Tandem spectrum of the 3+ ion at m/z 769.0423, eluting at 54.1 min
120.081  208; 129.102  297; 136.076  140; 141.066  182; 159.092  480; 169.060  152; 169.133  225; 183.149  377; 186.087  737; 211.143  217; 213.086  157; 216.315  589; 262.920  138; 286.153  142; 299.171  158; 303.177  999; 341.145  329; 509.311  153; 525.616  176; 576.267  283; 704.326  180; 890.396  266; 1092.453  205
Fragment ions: 303.177 = y2 | 576.267 = y5 | 704.326 = y6 | 890.396 = y7 | 1092.453 = y9 | 186.087 = b2 | 299.171 = b3 | 509.311 = b5 | 286.153 = y2-NH3 | 169.060 = b2-NH3 | 183.149 = int LP-CO | 211.143 = int LP | 213.086 = int PD | 341.145 = int PDQ | 159.092 = W immonium
Possible peptides:
  ANLPLPDQPPVASDWQSADQR: 90%
Monoisotopic mass: 2304.1135 Da | Precursor error: -3.6 ppm | Matched intensity: 71% | Order not fixed by the main ion series: A1-N2, P4-L5, P6-A12, S13-D14, S17-D19, Q20-R21

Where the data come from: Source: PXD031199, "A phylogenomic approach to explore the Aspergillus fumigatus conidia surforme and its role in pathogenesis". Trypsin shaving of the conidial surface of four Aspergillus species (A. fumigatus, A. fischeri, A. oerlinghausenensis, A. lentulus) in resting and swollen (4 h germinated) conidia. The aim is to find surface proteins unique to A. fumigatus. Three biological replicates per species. Digestion: trypsin. Tandem mass spectra were obtained on Q Exactive HF.